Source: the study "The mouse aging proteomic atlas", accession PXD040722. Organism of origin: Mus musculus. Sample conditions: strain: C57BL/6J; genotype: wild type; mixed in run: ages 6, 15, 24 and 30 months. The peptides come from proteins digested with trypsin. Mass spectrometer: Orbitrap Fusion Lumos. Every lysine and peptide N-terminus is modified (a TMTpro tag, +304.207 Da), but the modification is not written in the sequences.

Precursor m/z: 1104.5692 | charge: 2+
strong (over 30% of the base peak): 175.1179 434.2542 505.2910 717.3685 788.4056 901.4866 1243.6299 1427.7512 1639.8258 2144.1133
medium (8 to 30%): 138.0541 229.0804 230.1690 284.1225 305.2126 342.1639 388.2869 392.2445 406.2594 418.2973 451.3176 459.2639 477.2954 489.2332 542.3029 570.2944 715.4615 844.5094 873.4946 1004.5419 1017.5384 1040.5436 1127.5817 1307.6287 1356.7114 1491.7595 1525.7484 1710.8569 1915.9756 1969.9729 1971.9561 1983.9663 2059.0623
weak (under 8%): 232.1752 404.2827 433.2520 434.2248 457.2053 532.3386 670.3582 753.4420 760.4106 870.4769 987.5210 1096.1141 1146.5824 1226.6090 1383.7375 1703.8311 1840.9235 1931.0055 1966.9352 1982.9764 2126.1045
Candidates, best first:
1) EAPDALPEFTVQM[Oxidation]GNLR, 0.99
Mods: oxidation on M13; Elemental formula: C90[13C]7H155N23[15N]2O31S; Error: +1.0 ppm; Bonds covered: 8 of 16; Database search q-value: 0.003; Neutral mass: 2207.124 Da; Residues the ladder does not order: P3-D4, P7-E8, F9-M13, G14-L16
Ion assignments:
mz,ion
175.1179,y(1)
284.1225,int. APD
305.2126,intact tag
406.2594,a(1)
434.2542,b(1)
459.2639,y(4)
477.2954,a(2)
505.2910,b(2)
542.3029,y(5)-CH4SO
670.3582,y(6)-CH4SO
717.3685,b(4)
760.4106,a(5)
788.4056,b(5)
870.4769,y(8)-CH4SO
873.4946,a(6)
901.4866,b(6)
1017.5384,y(9)-CH4SO
1127.5817,b(8)
1146.5824,y(10)-CH4SO
1243.6299,y(11)-CH4SO
1307.6287,y(11)
1356.7114,y(12)-CH4SO
1427.7512,y(13)-CH4SO
1491.7595,y(13)
1639.8258,y(15)-CH4SO
1703.8311,y(15)